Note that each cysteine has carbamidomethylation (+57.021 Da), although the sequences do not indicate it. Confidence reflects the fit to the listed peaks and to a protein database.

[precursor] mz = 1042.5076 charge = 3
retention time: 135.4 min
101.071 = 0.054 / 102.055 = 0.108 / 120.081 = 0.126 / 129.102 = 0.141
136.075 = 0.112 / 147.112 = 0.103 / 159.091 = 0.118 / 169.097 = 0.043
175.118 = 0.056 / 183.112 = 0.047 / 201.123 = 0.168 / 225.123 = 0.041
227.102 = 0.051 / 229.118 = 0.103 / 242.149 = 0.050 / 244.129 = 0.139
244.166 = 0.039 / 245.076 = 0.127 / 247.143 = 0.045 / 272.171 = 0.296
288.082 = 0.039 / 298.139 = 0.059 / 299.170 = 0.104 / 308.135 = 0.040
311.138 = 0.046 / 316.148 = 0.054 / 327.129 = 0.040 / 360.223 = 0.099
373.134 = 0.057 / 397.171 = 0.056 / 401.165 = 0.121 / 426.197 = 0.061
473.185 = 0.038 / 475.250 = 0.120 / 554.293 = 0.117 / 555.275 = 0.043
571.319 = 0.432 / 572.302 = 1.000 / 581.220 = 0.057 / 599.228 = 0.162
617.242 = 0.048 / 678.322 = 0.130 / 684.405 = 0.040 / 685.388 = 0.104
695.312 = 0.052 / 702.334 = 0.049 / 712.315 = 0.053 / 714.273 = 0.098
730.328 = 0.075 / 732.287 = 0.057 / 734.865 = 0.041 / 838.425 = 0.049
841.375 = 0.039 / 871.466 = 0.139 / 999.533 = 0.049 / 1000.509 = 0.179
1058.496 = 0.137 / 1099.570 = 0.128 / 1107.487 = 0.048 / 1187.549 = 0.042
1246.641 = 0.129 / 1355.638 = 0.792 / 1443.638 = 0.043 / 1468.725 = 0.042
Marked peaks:
147.112: y1
360.223: y3
475.250: y4
572.302: y5
685.388: y6
871.466: y7
1000.509: y8
1099.570: y9
1246.641: y10
229.118: b2
473.185: b4
732.287: b6
129.102: y1-18
555.275: y5-17
714.273: b6-18
102.055: a1
201.123: a2
316.148: a3
245.076: int. DE
247.143: int. FV
311.138: int. YF
327.129: int. PN(+0.98)N
373.134: int. DEQ
426.197: int. PN(+0.98)NV
101.071: Imm-Q
120.081: Imm-F
136.075: Imm-Y
159.091: Imm-W
Likeliest peptide: EVDEQMLNVQNKNSSYFVEWIPN(+0.98)NVK [80%] or EVDEQMLNVQNKNSSYFVEWIPNN(+0.98)VK [5%]

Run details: Sample: Homo sapiens. Sample details: method: strong cation exchange fractionation; extract: strong cation exchange peptide fraction; fraction: SCX fraction 4. The proteins were cleaved with trypsin. The peptide ions were fragmented by HCD.